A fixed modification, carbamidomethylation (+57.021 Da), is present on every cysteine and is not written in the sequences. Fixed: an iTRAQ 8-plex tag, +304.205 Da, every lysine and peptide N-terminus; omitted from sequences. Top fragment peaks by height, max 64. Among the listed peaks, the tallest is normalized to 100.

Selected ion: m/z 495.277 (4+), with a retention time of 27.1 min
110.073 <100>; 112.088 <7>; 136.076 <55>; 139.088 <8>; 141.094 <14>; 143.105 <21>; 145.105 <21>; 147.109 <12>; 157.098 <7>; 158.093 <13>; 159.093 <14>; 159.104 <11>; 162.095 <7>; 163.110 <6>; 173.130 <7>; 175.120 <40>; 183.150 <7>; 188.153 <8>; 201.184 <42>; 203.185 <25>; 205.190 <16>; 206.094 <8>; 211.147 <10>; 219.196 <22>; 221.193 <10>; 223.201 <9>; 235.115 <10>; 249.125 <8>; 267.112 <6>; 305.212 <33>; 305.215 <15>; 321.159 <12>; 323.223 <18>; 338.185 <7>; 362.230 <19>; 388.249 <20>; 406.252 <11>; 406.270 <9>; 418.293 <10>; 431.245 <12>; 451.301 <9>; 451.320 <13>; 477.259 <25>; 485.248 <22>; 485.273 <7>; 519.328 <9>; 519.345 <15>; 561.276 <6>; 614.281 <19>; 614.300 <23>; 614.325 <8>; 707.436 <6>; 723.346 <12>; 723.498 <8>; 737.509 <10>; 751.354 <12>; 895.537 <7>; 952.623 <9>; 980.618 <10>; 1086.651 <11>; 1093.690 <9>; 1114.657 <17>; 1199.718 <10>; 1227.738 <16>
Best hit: GDTVARPLLHEFYR
Confidence: secure
Could also be: -
Formula: C83[13C]7H140N25[15N]O24
Theoretical neutral mass: 1977.0739 Da
Explained intensity: 41%
Bonds covered: 8 of 13
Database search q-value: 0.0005
Source protein: P-type domain-containing protein (MGAM, A0ABI7Z024)
Protein's organism: Felis catus
Precursor neutral mass: 1977.079 Da
Order taken from the database: T3-L8
Fragment assignments: 175.120 [y1] | 338.185 [y2] | 485.248 [y3] | 614.300 [y4] | 751.354 [y5] | 362.230 [b1] | 477.259 [b2] | 1114.657 [b8] | 1227.738 [b9] | 158.093 [y1-17] | 321.159 [y2-17] | 110.073 [immonium H] | 112.088 [immonium R-17] | 136.076 [immonium Y] | 305.212 [intact tag]

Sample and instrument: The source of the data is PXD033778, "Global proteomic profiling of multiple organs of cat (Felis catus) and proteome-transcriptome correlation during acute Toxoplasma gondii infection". The material is from Felis catus. Proteins were proteolysed with trypsin. Which instrument? TripleTOF 5600.